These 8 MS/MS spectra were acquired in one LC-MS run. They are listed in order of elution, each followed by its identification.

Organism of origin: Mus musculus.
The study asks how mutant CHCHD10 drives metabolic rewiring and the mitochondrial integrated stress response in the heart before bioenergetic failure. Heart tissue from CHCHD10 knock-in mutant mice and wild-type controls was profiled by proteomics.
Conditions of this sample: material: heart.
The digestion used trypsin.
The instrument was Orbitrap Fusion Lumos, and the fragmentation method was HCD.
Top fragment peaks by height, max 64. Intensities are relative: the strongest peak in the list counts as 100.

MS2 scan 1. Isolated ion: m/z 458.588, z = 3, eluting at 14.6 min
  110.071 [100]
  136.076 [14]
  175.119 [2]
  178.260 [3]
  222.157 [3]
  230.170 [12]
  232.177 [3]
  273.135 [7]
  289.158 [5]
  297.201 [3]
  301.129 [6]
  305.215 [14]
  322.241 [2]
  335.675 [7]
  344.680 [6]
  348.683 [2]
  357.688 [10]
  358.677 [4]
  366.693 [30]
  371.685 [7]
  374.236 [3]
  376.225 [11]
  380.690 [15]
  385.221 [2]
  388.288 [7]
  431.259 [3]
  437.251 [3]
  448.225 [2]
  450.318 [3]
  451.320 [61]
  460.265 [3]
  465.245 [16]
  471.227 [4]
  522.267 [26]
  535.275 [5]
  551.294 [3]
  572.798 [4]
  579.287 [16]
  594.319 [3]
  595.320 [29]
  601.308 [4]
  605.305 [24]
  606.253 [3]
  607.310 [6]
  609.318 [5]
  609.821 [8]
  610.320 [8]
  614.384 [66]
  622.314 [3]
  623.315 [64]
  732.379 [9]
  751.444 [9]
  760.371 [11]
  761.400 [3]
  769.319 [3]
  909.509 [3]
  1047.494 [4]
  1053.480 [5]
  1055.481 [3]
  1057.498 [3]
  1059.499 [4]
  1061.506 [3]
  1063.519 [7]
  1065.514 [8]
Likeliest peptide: (+304.21)-C(+57.02)GGWSAK(+304.21)
Estimated probability: 0.90
Runners-up: n/a
Source protein: Fibrocystin-L (Pkhd1l1, Q80ZA4)
Protein positions: 2766-2772
Organism: Mus musculus
Measured neutral mass: 1372.742 Da
Order not fixed by the main ion series: W4-A6
Peak identities:
whole tag	305.215
a1	437.251
y1	451.320
b1	465.245
b2	522.267
a3	551.294
b3	579.287
y6	909.509

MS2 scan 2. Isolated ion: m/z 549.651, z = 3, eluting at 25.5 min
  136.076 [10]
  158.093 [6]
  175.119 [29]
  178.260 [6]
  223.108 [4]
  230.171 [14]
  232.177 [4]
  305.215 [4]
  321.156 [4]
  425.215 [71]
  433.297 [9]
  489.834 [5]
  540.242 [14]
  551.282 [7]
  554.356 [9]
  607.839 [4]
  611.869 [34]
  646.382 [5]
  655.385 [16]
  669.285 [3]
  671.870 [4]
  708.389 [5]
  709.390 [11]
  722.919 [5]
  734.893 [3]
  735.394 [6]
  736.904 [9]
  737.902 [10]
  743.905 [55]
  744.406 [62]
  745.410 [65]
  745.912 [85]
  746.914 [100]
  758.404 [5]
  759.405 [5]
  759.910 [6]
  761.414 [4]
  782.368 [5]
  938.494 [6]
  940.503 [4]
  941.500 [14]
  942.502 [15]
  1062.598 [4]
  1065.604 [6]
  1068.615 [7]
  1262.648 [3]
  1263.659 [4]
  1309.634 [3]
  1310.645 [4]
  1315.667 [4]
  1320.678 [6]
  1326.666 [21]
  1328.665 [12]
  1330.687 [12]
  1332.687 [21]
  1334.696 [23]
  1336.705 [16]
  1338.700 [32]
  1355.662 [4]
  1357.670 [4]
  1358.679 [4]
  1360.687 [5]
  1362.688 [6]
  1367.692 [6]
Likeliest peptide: (+304.21)-QK(+304.21)LEDSYR
Estimated probability: 0.99
Runners-up: n/a
Source protein: Spectrin alpha chain, non-erythrocytic 1 (Sptan1, P16546)
Protein positions: 38-45
Organism: Mus musculus
Measured neutral mass: 1645.931 Da
Order not fixed by the main ion series: none
Peak identities:
Imm-Y	136.076
y1-17	158.093
y1	175.119
whole tag	305.215
y2-17	321.156
y3	425.215
b3^2	489.834
y4	540.242
b4^2	554.356
y7^2	607.839
b5^2	611.869
b6-18^2	646.382
b6^2	655.385
y5	669.285
y6	782.368

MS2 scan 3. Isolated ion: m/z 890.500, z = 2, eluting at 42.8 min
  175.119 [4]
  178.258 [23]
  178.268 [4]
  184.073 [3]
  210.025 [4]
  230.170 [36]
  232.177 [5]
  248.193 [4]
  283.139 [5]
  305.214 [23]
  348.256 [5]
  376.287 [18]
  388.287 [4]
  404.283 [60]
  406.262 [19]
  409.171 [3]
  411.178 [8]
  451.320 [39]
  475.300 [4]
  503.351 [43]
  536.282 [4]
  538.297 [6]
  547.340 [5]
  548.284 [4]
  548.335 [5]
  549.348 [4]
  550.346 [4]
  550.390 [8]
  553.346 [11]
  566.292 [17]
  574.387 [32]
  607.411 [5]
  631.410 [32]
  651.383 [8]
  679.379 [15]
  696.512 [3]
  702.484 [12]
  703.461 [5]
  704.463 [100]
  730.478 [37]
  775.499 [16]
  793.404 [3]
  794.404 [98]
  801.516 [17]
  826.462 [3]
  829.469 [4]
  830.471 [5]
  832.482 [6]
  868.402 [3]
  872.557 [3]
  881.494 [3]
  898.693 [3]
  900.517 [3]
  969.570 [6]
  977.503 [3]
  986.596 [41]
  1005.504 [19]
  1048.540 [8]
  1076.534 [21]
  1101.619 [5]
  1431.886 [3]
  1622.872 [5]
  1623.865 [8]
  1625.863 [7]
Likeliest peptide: (+304.21)-TC(+57.02)LDPNAPGVK(+304.21)
Estimated probability: 0.99
Runners-up: n/a
Source protein: Chemokine subfamily B Cys-X-Cys (Ppbp, Q9EQI5)
Protein positions: 93-103
Organism: Mus musculus
Measured neutral mass: 1778.985 Da
Order not fixed by the main ion series: P5-N6
Peak identities:
internal-PNA	283.139
whole tag	305.214
b1	406.262
y1	451.320
internal-PNAPGV	536.282
a2	538.297
b2-18	548.284
y2	550.390
b2	566.292
y3	607.411
a3	651.383
b3	679.379
y4	704.463
y5	775.499
b4	794.404
parent-18^2	881.494
y7-17	969.570
a6	977.503
y7	986.596
b6	1005.504
a7	1048.540
b7	1076.534
y8	1101.619

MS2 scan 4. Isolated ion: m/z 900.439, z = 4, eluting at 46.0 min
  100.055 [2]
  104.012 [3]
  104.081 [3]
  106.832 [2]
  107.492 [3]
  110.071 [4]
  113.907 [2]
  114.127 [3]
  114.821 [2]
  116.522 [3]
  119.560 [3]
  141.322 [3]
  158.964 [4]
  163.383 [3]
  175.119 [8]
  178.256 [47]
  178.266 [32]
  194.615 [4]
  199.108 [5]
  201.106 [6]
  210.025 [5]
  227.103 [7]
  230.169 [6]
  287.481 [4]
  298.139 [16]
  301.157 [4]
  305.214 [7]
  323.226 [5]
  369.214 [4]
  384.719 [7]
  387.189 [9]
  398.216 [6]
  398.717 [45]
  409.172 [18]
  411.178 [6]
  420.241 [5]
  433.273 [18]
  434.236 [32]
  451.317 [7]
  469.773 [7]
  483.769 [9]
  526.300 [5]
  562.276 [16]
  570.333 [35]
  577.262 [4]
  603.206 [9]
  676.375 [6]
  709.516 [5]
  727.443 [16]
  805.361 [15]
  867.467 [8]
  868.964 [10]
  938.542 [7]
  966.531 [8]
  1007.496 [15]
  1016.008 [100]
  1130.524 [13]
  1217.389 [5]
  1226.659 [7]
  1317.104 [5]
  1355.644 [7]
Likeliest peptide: (+304.21)-QHPEAVPMDSGDPRPVPEPQPLDQDC(+57.02)INR
Estimated probability: 0.90
Runners-up: n/a
Source protein: Exostosin-like 1 (Extl1, Q9JKV7)
Protein positions: 602-630
Organism: Mus musculus
Measured neutral mass: 3597.727 Da
Order not fixed by the main ion series: P3-E4, P7-D12, P13-E18, P19-Q20, P21-D23, Q24-D25, C26-N28
Peak identities:
Imm-H	110.071
y1	175.119
internal-PE-28	199.108
internal-PE	227.103
internal-PEA	298.139
whole tag	305.214
b4^2	398.717
b1	433.273
b5^2	434.236
b6^2	483.769
y4	562.276
b2	570.333
internal-PMDSGD	603.206
internal-PRPVPE	676.375
y6	805.361
b5	867.467
a6	938.542
b6	966.531
y17-17^2	1007.496
y17^2	1016.008
y9	1130.524
y23^2	1317.104
y11	1355.644

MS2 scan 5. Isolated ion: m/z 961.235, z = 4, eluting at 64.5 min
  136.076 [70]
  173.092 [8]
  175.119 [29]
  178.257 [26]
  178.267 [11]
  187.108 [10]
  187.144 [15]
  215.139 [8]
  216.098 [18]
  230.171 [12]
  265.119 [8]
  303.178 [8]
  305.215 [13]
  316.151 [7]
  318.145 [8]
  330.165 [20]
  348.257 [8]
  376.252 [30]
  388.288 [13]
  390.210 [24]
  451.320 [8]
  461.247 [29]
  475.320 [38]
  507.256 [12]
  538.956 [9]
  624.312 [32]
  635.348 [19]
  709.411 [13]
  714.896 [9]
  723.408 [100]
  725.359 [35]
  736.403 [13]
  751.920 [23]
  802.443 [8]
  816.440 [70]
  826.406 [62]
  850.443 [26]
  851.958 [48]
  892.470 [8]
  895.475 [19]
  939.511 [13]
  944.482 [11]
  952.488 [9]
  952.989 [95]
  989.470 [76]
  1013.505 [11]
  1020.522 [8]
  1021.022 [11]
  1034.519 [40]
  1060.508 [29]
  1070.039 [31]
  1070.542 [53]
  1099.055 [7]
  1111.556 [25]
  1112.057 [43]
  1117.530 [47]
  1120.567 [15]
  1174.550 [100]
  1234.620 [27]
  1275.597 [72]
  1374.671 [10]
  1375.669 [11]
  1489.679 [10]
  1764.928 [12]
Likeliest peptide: (+304.21)-AVC(+57.02)TNYK(+304.21)GEASDYATLDVTGGAYTTYASQR
Estimated probability: 0.90
Runners-up: n/a
Source protein: Titin (Ttn, A2ASS6)
Protein positions: 34235-34264
Organism: Mus musculus
Measured neutral mass: 3840.911 Da
Order not fixed by the main ion series: L16-D17
Peak identities:
Imm-Y	136.076
internal-AT	173.092
y1	175.119
internal-TL-28	187.144
internal-TL	215.139
internal-TN	216.098
internal-YT	265.119
y2	303.178
whole tag	305.215
internal-DVT	316.151
internal-TLD	330.165
a1	348.257
b1	376.252
y3	390.210
y4	461.247
b2	475.320
y5	624.312
b3	635.348
b7-17^2	714.896
b7^2	723.408
y6	725.359
b4	736.403
b8^2	751.920
b9^2	816.440
y7	826.406
b5	850.443
b10^2	851.958
b11^2	895.475
b12-17^2	944.482
b12^2	952.989
y8	989.470
b6	1013.505
b13^2	1034.519
y9	1060.508
b14^2	1070.039
b14^2 M+1	1070.542
b15-18^2	1111.556
b15-17^2	1112.057
y10	1117.530
b15^2	1120.567
y11	1174.550
b17^2	1234.620
y12	1275.597
y13	1374.671
y13 M+1	1375.669

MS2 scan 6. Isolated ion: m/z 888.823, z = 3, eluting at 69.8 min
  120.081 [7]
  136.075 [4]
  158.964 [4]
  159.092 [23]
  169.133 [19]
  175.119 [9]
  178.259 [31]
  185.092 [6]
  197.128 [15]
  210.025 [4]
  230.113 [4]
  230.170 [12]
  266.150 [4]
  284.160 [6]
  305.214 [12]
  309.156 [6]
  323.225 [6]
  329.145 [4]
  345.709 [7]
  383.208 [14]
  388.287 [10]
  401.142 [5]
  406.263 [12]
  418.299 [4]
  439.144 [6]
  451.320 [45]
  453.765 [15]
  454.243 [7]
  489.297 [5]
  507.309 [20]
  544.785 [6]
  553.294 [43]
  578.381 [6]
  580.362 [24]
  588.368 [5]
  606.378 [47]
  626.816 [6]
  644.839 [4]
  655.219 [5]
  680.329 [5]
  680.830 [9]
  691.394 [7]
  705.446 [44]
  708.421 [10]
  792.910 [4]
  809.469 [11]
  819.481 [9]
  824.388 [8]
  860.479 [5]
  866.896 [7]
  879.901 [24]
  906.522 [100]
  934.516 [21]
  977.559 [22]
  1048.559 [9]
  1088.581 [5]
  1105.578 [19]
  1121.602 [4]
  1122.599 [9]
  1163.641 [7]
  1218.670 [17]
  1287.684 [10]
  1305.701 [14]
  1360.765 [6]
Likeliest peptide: (+304.21)-TTVVNDNGLSPVWAPTQEK(+304.21)
Estimated probability: 0.99
Runners-up: n/a
Source protein: 1-phosphatidylinositol 4,5-bisphosphate phosphodiesterase gamma-2 (Plcg2, Q8CIH5)
Protein positions: 1101-1119
Organism: Mus musculus
Measured neutral mass: 2663.447 Da
Order not fixed by the main ion series: P11-V12
Peak identities:
Imm-W	159.092
internal-PV-28	169.133
internal-SP	185.092
internal-PV	197.128
internal-TQ	230.113
internal-SPV-18	266.150
internal-SPV	284.160
whole tag	305.214
internal-VND	329.145
y3-18^2	345.709
internal-PVW	383.208
internal-NDNG	401.142
b1	406.263
y1	451.320
y5^2	453.765
internal-PVWA	454.243
b2-18	489.297
b2	507.309
a3	578.381
y2	580.362
b3-18	588.368
b3	606.378
y3-17	691.394
b4	705.446
y3	708.421
y4	809.469
b5	819.481
y5	906.522
b6	934.516
y6	977.559
b7	1048.559
b8	1105.578
y7	1163.641
b9	1218.670
b10-18	1287.684
b10	1305.701

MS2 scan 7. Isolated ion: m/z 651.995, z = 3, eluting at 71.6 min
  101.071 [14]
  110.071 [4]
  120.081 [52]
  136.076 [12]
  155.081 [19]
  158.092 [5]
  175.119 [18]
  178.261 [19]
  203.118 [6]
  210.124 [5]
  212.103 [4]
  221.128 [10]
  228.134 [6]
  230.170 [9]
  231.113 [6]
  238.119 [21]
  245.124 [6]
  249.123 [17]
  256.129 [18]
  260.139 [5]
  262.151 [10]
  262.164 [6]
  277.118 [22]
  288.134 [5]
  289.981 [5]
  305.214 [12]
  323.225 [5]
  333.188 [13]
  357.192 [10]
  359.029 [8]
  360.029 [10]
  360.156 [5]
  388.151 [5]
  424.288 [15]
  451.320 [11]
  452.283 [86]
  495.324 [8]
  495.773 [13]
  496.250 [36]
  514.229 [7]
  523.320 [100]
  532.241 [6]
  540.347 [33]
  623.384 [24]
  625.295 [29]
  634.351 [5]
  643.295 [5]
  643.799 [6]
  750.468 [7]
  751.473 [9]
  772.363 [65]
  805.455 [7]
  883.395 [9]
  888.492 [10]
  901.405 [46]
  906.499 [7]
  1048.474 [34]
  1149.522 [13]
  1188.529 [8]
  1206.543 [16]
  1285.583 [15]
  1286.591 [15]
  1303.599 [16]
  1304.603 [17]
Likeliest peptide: (+304.21)-FAQPGTFEFEYASR
Estimated probability: 0.99
Runners-up: n/a
Source protein: Paraspeckle component 1 (Pspc1, Q8R326)
Protein positions: 264-277
Organism: Mus musculus
Measured neutral mass: 1952.963 Da
Order not fixed by the main ion series: none
Peak identities:
Imm-Q	101.071
Imm-F	120.081
Imm-Y	136.076
internal-PG	155.081
y1-17	158.092
y1	175.119
internal-TF-28	221.128
internal-TF-18	231.113
internal-PGT-18	238.119
y2-17	245.124
internal-TF	249.123
internal-PGT	256.129
y2	262.151
internal-FE	277.118
whole tag	305.214
y3	333.188
a1	424.288
b1	452.283
a2	495.324
y4	496.250
b2	523.320
internal-PGTFE	532.241
a3	623.384
y5	625.295
b3-17	634.351
y11-18^2	643.295
y11-18^2 M+1	643.799
y6	772.363
b5	805.455
y7-18	883.395
b6-18	888.492
y7	901.405
b6	906.499
y8	1048.474
y9	1149.522
y10-18	1188.529
y10	1206.543
y11-18	1285.583
y11-18 M+1	1286.591
y11	1303.599
y11 M+1	1304.603

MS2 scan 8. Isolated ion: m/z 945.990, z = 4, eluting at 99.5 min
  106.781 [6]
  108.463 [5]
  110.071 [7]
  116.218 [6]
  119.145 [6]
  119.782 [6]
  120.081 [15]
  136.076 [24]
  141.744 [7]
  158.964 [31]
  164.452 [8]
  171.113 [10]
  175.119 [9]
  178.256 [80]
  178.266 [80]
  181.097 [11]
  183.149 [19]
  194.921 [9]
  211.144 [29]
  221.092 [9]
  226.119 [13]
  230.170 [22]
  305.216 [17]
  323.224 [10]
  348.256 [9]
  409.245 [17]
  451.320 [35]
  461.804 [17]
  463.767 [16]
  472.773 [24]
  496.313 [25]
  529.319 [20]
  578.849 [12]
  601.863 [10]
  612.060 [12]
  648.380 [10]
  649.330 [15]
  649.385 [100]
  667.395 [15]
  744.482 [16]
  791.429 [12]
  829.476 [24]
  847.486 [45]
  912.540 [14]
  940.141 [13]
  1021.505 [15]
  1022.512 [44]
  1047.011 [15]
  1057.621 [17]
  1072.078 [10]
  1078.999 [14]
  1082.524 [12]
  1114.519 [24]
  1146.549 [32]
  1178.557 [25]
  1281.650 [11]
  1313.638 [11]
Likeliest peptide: (+304.21)-SGTVPTPLVVGLGAAC(+57.02)ELAQQEM(+15.99)EYDHK(+304.21)R
Estimated probability: 0.90
Runners-up: n/a
Source protein: Cysteine desulfurase (Nfs1, Q9Z1J3)
Protein positions: 295-323
Organism: Mus musculus
Measured neutral mass: 3779.931 Da
Order not fixed by the main ion series: S1-V4, P5-T6, P7-L8, V9-L12, G13-A14, C16-D26, H27-K28
Peak identities:
Imm-H	110.071
Imm-Y	136.076
y1	175.119
whole tag	305.216
internal-PTPL	409.245
b4	649.385
y3	744.482
b6-18	829.476
b6	847.486
y14-64^2	1047.011
b8	1057.621
y14^2	1078.999
y15-64^2	1082.524
y15^2	1114.519
y17-64^2	1146.549
y17^2	1178.557